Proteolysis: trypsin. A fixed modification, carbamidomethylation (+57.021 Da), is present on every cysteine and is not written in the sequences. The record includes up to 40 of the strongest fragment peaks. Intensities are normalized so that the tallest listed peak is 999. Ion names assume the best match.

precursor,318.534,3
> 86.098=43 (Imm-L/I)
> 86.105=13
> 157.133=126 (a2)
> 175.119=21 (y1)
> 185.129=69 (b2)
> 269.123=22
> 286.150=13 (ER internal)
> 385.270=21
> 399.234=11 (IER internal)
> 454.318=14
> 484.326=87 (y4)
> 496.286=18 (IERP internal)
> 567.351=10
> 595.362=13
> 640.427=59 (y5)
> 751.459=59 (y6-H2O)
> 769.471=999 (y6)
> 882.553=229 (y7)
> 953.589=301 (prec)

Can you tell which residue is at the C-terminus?
R, arginine.

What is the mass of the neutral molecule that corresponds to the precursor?
(m/z − 1.00728) × 3 = 952.580 Da.

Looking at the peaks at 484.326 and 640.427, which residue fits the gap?
A difference of 156.101 is observed; it matches arginine (R), residue mass 156.101.

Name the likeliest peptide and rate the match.
#1 AIERPLVR, probability 0.99

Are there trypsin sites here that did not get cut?
Missed sites: 0.

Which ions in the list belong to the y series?
y1, y4, y5, y6 and y7.